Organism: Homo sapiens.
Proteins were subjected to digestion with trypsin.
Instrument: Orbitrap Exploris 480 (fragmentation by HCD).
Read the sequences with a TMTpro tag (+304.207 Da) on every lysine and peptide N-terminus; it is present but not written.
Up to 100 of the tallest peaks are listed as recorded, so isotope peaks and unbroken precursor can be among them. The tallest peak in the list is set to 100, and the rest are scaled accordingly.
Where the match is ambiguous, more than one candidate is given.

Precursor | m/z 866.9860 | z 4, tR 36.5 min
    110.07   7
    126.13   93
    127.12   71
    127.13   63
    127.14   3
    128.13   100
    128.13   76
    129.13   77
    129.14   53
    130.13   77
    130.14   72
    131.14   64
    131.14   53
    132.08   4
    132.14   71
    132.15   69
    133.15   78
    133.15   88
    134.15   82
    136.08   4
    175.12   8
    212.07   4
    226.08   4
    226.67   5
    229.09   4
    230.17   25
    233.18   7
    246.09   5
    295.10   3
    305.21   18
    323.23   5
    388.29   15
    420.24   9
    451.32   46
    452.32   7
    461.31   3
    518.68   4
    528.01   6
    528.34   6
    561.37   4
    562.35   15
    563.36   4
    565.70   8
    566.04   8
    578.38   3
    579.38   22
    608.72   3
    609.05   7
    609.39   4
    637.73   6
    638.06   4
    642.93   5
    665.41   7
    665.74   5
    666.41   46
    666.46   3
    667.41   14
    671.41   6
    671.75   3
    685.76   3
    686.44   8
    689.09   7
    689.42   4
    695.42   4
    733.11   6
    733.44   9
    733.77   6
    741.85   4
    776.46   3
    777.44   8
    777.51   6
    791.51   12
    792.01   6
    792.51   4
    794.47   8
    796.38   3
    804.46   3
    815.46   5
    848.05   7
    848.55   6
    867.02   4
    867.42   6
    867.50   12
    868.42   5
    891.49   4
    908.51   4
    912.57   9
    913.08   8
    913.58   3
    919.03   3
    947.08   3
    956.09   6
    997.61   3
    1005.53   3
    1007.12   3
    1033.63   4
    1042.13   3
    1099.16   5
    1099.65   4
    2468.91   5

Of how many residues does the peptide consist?
Residues: 20.

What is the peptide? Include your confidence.
DKKSPLIESTANMDNNQSQK
Probability: 99%

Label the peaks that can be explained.
126.13 → reporter ion
127.12 → reporter ion
127.13 → reporter ion
127.14 → reporter ion
128.13 → reporter ion
128.13 → reporter ion
129.13 → reporter ion
129.14 → reporter ion
130.13 → reporter ion
130.14 → reporter ion
131.14 → reporter ion
131.14 → reporter ion
132.14 → reporter ion
132.15 → reporter ion
133.15 → reporter ion
133.15 → reporter ion
134.15 → reporter ion
229.09 → internal-NN
246.09 → internal-NM
305.21 → whole tag
420.24 → b1+
451.32 → y1+
452.32 → y1+ isotope
528.01 → b6+++
528.34 → b6+++ isotope
561.37 → y2-H2O+
562.35 → y2-NH3+
563.36 → y2-NH3+ isotope
565.70 → b7+++
566.04 → b7+++ isotope
579.38 → y2+
608.72 → b8+++
609.05 → b8+++ isotope
609.39 → b8+++ 2nd isotope
637.73 → b9+++
638.06 → b9+++ isotope
642.93 → b3++
666.41 → y3+
667.41 → y3+ isotope
671.41 → b10+++
671.75 → b10+++ isotope
686.44 → b4++
733.11 → b12+++
733.44 → b12+++ isotope
733.77 → b12+++ 2nd isotope
776.46 → y4-H2O+
777.44 → y4-NH3+
791.51 → b6++
792.01 → b6++ isotope
792.51 → b6++ 2nd isotope
794.47 → y4+
848.05 → b7++
848.55 → b7++ isotope
891.49 → y5-NH3+
908.51 → y5+
912.57 → b8++
913.08 → b8++ isotope
913.58 → b8++ 2nd isotope
947.08 → b9-H2O++
956.09 → b9++
997.61 → b10-H2O++
1033.63 → b11-NH3++
1042.13 → b11++
1099.16 → b12++
1099.65 → b12++ isotope

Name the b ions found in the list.
b1, b3, b4, b6, b7, b8, b9, b10, b11 and b12.

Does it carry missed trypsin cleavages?
Missed sites: 2, after K2 and K3.

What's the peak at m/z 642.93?
The annotation at m/z 642.93 is b3++, which stands for the first 3 residues (DKK), charge 2+.

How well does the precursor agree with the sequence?
By calculation the m/z is 866.9845, which means an error of +1.8 ppm.